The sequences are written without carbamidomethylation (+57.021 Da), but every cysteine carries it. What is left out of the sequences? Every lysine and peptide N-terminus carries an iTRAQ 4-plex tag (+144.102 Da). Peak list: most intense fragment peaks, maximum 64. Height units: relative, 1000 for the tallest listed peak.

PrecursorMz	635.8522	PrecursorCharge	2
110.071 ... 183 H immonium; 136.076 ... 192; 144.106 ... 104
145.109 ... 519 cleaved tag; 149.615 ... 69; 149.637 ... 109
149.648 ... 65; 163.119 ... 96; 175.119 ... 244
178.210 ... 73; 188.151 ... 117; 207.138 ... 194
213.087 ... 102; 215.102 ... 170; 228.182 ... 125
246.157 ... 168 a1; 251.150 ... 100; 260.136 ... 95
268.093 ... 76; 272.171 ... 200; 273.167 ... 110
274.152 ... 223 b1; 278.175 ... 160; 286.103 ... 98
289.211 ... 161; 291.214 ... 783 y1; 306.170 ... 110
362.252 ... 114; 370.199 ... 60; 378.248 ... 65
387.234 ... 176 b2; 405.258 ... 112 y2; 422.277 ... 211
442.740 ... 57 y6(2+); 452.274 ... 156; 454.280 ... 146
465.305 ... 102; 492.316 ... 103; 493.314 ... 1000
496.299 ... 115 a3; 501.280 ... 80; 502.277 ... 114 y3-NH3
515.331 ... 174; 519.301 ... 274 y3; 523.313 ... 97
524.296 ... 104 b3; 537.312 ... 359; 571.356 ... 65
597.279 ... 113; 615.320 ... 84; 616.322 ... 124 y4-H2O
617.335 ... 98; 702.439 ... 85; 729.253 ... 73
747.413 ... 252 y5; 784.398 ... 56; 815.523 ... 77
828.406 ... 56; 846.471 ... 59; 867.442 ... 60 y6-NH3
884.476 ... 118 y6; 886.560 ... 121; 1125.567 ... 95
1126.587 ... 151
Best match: ELHLDNNK, probability 99%
Modifications: only the fixed ones; Calculated mass: 1269.6921 Da; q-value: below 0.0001; Precursor neutral mass: 1269.690 Da; Residues the ladder does not order: L4-D5

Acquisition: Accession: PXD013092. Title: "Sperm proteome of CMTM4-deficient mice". Species: Mus musculus. Sample details: material: sperm; itraq mix: Cmtm4 knockout and wild type. Peptides were produced with trypsin as the protease. Which instrument? Q Exactive.